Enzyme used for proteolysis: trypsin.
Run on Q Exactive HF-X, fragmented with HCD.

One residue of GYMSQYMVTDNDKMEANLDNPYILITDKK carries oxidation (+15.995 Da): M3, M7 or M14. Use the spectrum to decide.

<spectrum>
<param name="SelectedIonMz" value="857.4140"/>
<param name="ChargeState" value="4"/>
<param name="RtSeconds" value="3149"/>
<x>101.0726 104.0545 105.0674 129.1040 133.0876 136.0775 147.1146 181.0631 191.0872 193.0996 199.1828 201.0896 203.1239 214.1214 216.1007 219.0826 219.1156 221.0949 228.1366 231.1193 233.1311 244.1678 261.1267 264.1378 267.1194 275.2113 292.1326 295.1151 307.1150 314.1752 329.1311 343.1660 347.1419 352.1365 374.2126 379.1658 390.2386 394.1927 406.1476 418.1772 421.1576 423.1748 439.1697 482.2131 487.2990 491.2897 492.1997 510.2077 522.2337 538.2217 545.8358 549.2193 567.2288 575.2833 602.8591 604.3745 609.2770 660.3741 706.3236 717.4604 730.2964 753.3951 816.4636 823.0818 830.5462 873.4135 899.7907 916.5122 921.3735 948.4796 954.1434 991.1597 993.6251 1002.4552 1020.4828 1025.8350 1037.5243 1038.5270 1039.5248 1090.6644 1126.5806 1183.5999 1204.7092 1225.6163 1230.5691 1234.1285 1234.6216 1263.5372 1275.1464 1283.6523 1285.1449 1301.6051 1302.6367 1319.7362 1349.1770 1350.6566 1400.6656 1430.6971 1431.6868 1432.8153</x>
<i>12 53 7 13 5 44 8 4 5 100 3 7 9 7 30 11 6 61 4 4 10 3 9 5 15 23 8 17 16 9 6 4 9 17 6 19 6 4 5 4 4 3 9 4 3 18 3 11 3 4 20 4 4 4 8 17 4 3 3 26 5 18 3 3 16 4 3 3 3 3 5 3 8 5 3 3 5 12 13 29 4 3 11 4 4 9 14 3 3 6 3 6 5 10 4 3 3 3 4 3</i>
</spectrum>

GYMSQYMVTDNDKM(ox)EANLDNPYILITDKK, modified at M14. y21+++ at 823.0818, y21++ at 1234.1285 and y22++ at 1283.6523: consistent with M14, not with M7. Putting the modification on M14 matches b3 at 352.1365, b4 at 439.1697 and y21++ at 1234.1285; putting it on M3 does not.

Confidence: 98%
Peak labels: 147.11 (y1) | 275.21 (y2) | 390.24 (y3) | 491.29 (y4) | 604.37 (y5) | 717.46 (y6) | 830.55 (y7) | 1090.66 (y9) | 545.84 (y9++) | 1204.71 (y10) | 602.86 (y10++) | 1319.74 (y11) | 660.37 (y11++) | 1432.82 (y12) | 1183.60 (y20++) | 1234.13 (y21++) | 823.08 (y21+++) | 1283.65 (y22++) | 1349.18 (y23++) | 899.79 (y23+++) | 1430.70 (y24++) | 954.14 (y24+++) | 1025.84 (y26+++) | 221.09 (b2) | 352.14 (b3) | 439.17 (b4) | 567.23 (b5) | 730.30 (b6) | 129.10 (y1-H2O) | 1225.62 (y21-NH3++) | 1275.15 (y22-NH3++) | 421.16 (b4-H2O) | 549.22 (b5-H2O) | 193.10 (a2) | 191.09 (MS-CO internal) | 201.09 (EA internal) | 203.12 (MV-CO internal) | 216.10 (SQ internal) | 219.08 (MS internal) | 228.14 (NL internal) | 231.12 (MV internal) | 233.13 (PY-CO internal) | 261.13 (PY internal) | 264.14 (QY-CO internal) | 267.12 (YM-CO internal) | 292.13 (QY internal) | 295.12 (YM internal) | 329.13 (MSQ-H2O internal) | 343.17 (NLD internal) | 347.14 (MSQ internal) | 374.21 (PYI internal) | 379.17 (SQY internal) | 423.17 (QYM internal) | 487.30 (PYIL internal) | 510.21 (YMSQ internal) | 101.07 (Imm-Q) | 104.05 (Imm-M) | 136.08 (Imm-Y) | 1234.62 (y21++ isotope)